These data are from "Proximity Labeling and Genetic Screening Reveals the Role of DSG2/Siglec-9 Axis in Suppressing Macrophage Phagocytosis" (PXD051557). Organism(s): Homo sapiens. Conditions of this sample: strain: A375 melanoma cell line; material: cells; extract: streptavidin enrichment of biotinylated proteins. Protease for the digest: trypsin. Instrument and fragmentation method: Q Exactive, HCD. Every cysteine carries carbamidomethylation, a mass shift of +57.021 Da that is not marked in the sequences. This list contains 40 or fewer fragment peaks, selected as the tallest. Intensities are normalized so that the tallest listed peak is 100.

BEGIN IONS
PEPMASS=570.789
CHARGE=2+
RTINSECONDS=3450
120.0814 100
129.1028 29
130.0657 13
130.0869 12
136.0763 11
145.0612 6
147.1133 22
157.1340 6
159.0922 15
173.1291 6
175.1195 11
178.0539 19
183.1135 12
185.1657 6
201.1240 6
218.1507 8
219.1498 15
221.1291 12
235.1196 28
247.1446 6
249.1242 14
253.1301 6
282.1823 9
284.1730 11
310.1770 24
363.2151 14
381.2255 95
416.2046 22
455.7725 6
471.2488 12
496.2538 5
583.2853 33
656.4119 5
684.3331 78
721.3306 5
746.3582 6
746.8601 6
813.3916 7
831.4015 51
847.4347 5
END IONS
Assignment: (pyro)-QVVFTSDPHK, 99%
PTMs: cyclisation to pyroglutamate on the N-terminus; Share of listed intensity explained: 79%; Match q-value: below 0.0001; Source protein: Cell surface hyaluronidase CEMIP2 (CEMIP2, Q9UHN6); Position in protein: 1199-1208; Measured neutral mass: 1139.563 Da
Fragment ions: 120.0814: immonium F; 129.1028: y1-H2O+; 130.0869: y1-NH3+; 147.1133: y1+; 183.1135: a2+; 219.1498: internal VF-CO; 221.1291: internal FT-CO; 235.1196: internal PH; 247.1446: internal VF; 249.1242: internal FT; 282.1823: a3+; 284.1730: y2+; 310.1770: b3+; 363.2151: y3-H2O+; 381.2255: y3+; 416.2046: y7++; 496.2538: y4+; 583.2853: y5+; 684.3331: y6+; 813.3916: y7-H2O+; 831.4015: y7+